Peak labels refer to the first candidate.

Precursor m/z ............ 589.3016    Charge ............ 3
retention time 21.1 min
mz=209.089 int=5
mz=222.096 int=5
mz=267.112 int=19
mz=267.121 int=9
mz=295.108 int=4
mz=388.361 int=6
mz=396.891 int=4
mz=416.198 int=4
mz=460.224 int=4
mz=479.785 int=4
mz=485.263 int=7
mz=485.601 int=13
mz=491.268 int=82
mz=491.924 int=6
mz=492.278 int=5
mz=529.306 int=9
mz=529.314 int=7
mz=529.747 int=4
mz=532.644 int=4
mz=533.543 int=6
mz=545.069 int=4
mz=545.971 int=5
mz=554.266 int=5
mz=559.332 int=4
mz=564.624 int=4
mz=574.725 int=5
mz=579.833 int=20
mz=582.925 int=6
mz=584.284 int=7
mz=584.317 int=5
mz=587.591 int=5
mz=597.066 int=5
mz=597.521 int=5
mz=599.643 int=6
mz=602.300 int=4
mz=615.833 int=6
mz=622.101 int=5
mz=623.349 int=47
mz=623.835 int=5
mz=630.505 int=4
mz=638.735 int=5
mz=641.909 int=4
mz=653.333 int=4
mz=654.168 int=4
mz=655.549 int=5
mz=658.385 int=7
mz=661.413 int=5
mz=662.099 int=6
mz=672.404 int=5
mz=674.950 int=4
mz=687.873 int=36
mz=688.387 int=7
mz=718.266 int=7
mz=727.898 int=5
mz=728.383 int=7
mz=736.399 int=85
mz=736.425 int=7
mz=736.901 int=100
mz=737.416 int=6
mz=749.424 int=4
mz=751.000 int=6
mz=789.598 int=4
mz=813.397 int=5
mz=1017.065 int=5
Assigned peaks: y10++ = 529.31; y11++ +T = 579.83; y12++ +S = 623.35; y13++ +E = 687.87; y14++ +P = 736.40; y14+++ = 491.27; b2+ +MY = 295.11; a2+ = 267.11; y14++ isotope = 736.90
Peptide call: MYPESTTGSPARLSLR 90%
Formula: C75H124N22O25S
Precursor mass error: +0.1 ppm
Share of listed intensity explained: 58%
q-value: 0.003
Protein: Voltage-gated potassium channel subunit beta-2 (Kcnab2, P62482)
Position in protein: 1-16
Taxon: Mus musculus
Residues whose order the peaks leave open: M1-Y2, T7-R16

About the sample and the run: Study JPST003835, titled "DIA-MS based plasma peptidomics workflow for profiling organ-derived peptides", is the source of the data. Sample source (organism): Mus musculus. Sample details: material: hippocampus; extract: endogenous peptide extract. Note that the peptides were measured with no protease digestion. Instrument of acquisition: timsTOF HT.